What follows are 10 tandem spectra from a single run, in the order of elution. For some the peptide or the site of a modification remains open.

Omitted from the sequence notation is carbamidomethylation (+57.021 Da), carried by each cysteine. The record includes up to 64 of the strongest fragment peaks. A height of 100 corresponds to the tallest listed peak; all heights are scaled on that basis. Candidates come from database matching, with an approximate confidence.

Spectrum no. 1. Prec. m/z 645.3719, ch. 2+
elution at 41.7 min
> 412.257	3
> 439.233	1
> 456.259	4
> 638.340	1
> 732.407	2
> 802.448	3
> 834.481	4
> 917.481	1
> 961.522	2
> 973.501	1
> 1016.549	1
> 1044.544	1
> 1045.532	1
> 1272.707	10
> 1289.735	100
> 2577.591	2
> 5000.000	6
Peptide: RALDLYANVVR [fairly high]
Ions assigned:
439.233,b4-NH3
456.259,b4
732.407,b6
834.481,y7
917.481,b8
1016.549,b9
1289.735,precursor

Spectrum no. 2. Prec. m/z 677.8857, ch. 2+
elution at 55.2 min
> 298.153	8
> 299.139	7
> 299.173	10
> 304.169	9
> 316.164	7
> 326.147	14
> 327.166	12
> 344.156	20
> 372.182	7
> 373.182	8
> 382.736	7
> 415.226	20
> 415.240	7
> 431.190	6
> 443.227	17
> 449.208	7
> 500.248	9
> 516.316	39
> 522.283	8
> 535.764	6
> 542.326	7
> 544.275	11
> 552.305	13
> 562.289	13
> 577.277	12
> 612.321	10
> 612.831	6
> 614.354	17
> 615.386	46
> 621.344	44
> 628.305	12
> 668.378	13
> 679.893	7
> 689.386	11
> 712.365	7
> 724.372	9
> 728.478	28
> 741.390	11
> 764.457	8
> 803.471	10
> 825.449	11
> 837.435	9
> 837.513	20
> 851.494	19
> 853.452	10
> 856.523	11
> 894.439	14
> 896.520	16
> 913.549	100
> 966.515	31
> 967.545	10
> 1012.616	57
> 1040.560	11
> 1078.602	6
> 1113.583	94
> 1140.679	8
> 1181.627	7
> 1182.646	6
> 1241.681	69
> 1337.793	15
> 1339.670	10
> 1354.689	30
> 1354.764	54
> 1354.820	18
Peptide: IKFDSVIYIEK [high]
Ions assigned:
382.736,y6++
449.208,FDSV internal
552.305,y4
612.831,y10-NH3++
621.344,y10++
764.457,y6
803.471,b7
851.494,y7
1113.583,y9
1241.681,y10
1354.764,precursor

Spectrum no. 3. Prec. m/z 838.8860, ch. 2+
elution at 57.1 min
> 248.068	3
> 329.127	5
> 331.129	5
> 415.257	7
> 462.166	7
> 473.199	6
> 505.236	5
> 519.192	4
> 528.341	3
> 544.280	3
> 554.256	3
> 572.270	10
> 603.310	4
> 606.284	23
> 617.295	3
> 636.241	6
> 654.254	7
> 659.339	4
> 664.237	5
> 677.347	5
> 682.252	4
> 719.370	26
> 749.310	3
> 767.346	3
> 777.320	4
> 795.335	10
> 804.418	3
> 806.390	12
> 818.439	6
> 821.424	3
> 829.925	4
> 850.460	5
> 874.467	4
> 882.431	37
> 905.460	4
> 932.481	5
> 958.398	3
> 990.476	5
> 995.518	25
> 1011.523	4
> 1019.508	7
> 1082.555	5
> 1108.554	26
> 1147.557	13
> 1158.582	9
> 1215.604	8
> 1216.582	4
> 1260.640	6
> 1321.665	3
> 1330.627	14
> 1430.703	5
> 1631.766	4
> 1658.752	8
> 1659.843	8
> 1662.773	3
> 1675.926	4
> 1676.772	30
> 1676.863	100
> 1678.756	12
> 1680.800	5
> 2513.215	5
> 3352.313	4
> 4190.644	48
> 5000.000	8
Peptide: CSVDGYLYLTNTDR [high]
Ions assigned:
248.068,b2
329.127,b3-H2O
462.166,b4
505.236,y4
519.192,b5
606.284,y5
654.254,a6
664.237,b6-H2O
682.252,b6
719.370,y6
777.320,b7-H2O
795.335,b7
882.431,y7
958.398,b8
995.518,y8
1158.582,y9
1215.604,y10
1330.627,y11

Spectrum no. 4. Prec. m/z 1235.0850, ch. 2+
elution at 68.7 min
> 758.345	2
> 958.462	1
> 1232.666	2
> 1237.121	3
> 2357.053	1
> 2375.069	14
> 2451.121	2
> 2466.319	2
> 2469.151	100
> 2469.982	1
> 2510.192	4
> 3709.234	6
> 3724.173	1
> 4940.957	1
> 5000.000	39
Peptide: YGASELHSISAFIGGCCAQEAIK [low]
Ions assigned:
758.345,b7
958.462,b9
2469.151,precursor

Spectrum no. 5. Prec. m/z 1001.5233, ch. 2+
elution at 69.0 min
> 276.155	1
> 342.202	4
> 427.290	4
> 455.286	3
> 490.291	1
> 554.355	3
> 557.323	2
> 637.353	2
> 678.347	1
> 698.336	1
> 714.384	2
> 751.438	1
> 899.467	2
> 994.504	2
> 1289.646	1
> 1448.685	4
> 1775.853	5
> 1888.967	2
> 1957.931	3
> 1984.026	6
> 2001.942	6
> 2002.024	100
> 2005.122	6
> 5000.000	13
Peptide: IIDIVCGQDHTLFLTEK [high]
Ions assigned:
276.155,y2
342.202,b3
427.290,a4
455.286,b4
490.291,y4
554.355,b5
637.353,y5
714.384,b6
899.467,b8
1448.685,y12
1775.853,y15
1888.967,y16
2002.024,precursor

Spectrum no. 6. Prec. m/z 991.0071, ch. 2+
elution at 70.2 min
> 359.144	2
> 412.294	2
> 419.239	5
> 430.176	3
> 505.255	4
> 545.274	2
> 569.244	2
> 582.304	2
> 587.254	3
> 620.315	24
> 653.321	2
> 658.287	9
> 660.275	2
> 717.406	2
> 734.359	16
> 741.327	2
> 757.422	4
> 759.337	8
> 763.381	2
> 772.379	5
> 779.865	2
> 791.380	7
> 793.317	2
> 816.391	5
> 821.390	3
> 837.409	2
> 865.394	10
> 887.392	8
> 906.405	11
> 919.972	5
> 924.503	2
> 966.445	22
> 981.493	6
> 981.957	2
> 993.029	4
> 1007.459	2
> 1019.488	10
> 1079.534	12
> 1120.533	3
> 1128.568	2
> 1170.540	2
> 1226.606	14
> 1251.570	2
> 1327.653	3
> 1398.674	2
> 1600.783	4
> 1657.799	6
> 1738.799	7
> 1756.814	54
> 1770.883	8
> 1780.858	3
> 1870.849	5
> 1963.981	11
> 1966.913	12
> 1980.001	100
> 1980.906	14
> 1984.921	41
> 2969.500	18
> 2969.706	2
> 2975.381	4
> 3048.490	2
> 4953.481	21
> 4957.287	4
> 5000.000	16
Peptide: LIPTCAVFITMNPGYAGR [fairly high]
Ions assigned:
620.315,y6
734.359,y7
865.394,y8
966.445,y9
1079.534,y10
1226.606,y11
1657.799,y15

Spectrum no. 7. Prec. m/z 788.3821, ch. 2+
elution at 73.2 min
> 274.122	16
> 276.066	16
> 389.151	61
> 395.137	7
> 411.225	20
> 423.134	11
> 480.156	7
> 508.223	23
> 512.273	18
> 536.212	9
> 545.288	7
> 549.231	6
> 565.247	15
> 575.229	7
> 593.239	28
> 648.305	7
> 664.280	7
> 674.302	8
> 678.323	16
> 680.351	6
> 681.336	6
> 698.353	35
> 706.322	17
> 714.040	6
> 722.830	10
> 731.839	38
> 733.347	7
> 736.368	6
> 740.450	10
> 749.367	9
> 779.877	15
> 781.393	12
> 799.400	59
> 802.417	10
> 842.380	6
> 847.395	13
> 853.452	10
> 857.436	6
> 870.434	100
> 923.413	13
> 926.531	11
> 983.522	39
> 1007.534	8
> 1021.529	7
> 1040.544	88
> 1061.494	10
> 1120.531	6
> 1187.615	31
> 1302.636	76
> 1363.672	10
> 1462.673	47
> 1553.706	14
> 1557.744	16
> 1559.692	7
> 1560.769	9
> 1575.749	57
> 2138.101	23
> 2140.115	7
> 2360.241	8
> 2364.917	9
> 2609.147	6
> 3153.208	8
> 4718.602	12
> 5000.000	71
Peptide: ICDFGLATWTTYK [high]
Ions assigned:
274.122,b2
276.066,CD internal
389.151,b3
411.225,y3
423.134,CDF internal
480.156,CDFG internal
512.273,y4
565.247,a5
575.229,b5-H2O
593.239,b5
698.353,y5
706.322,b6
722.830,y12-H2O++
731.839,y12++
781.393,y6-H2O
799.400,y6
870.434,y7
983.522,y8
1040.544,y9
1187.615,y10
1302.636,y11
1462.673,y12
1575.749,precursor

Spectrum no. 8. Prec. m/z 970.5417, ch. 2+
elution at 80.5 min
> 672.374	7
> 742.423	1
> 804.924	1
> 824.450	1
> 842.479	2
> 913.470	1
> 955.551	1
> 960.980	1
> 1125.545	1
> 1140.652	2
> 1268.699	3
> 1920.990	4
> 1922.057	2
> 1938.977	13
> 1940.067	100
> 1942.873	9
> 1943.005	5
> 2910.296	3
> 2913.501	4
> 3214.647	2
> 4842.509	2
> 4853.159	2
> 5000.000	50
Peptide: KILGCVENALGLPEWIK [fairly high]
Ions assigned:
672.374,y5
842.479,y7
955.551,y8
1140.652,y10
1268.699,b12
1940.067,precursor

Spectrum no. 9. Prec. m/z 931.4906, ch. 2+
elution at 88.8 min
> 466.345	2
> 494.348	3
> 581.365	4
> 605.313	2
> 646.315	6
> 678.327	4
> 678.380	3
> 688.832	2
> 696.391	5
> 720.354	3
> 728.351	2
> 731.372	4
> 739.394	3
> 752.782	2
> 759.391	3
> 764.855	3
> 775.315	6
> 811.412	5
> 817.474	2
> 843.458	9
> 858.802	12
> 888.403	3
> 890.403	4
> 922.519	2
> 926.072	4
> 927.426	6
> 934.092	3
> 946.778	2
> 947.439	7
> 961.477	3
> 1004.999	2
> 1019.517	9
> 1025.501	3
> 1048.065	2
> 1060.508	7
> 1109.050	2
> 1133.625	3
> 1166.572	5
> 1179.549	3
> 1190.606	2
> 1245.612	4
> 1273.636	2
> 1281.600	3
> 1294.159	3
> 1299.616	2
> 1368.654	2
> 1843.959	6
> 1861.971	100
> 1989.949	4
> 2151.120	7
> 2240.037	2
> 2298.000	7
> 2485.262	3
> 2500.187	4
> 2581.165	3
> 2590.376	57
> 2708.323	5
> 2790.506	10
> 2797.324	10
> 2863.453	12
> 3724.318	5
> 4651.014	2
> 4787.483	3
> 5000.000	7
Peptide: GPILLSDFPYIEDVQR [low]; GPLLLSDFPYIEDVQR [low]
Ions assigned (best match):
581.365,b6
646.315,y5
678.380,b7-H2O
696.391,b7
759.391,y6
843.458,b8
922.519,b9-H2O
1019.517,y8
1166.572,y9
1281.600,y10
1368.654,y11
1861.971,precursor

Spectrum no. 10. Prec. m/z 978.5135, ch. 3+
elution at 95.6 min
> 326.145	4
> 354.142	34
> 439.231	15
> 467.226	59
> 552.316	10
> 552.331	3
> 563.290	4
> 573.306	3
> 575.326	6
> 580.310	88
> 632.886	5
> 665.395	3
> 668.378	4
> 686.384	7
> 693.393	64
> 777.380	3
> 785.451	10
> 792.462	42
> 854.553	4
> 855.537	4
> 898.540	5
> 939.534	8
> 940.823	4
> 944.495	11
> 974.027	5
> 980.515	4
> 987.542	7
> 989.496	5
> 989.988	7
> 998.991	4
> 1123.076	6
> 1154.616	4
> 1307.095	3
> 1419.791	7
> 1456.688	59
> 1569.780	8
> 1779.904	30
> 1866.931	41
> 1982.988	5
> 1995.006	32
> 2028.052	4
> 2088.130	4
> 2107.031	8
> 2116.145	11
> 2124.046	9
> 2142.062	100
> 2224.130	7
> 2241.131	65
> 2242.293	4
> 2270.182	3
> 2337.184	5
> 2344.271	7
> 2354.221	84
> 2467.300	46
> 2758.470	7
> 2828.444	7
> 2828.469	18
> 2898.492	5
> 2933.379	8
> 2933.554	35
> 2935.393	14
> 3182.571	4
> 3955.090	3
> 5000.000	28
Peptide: [Gln->pyro-Glu]-QNKIIIVFQSPLLPDNQEYGEHLVR [fairly high]
Ions assigned:
989.496,y17-NH3++
1456.688,y12
1569.780,y13
1779.904,y15
1866.931,y16
1995.006,y17
2124.046,y18-H2O
2142.062,y18
2241.131,y19
2337.184,y20-NH3
2354.221,y20
2467.300,y21
2933.554,precursor

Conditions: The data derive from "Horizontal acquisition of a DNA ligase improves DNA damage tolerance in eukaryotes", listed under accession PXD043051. This one is from Adineta vaga. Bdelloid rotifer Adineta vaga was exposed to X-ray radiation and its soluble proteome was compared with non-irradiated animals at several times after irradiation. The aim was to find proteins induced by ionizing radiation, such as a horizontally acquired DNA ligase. Conditions of this sample: material: whole animal soluble protein extract. The proteins had been digested by trypsin. These spectra were measured on timsTOF Pro.